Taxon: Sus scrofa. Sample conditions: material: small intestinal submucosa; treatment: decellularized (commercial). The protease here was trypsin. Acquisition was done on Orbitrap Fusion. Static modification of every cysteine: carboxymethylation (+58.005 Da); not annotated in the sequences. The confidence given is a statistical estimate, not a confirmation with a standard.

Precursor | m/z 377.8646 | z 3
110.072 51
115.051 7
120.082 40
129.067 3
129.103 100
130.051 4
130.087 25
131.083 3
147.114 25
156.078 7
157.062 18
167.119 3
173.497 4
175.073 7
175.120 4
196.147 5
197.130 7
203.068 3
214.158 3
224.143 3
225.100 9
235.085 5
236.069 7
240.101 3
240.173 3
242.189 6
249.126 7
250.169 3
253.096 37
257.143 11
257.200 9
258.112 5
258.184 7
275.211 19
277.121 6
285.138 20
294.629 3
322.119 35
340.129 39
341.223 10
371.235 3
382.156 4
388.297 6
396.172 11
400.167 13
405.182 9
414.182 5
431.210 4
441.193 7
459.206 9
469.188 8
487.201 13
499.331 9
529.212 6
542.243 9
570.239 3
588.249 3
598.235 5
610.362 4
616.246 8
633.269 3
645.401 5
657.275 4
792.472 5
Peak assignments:
| m/z | ion |
|---|---|
| 147.114 | y1 +K |
| 275.211 | y2 +K |
| 388.297 | y3 +I |
| 645.401 | y5 +EQ |
| 792.472 | y6 +F |
| 203.068 | b2 +SD |
| 340.129 | b3 +H |
| 487.201 | b4 +F |
| 616.246 | b5 +E |
| 129.103 | y1-H2O |
| 130.087 | y1-NH3 |
| 257.200 | y2-H2O |
| 258.184 | y2-NH3 |
| 499.331 | y4-NH3 |
| 250.169 | y4-NH3²⁺ |
| 322.119 | b3-H2O |
| 469.188 | b4-H2O |
| 598.235 | b5-H2O |
| 175.073 | a2 |
| 459.206 | a4 |
| 588.249 | a5 |
| 225.100 | int. DH-CO |
| 240.101 | int. EQ-H2O |
| 242.189 | int. IK |
| 249.126 | int. FE-CO |
| 253.096 | int. DH |
| 257.143 | int. HF-CO |
| 258.112 | int. EQ |
| 277.121 | int. FE |
| 285.138 | int. HF |
| 396.172 | int. HFE-H2O |
| 400.167 | int. DHF |
| 405.182 | int. FEQ |
| 414.182 | int. HFE |
| 529.212 | int. DHFE |
| 542.243 | int. HFEQ |
| 110.072 | imm. H |
| 120.082 | imm. F |
Peptide: SDHFEQIKK - confident, 99%
Mods: none
Share of listed intensity explained: 82%
Residues whose order the peaks leave open: S1-D2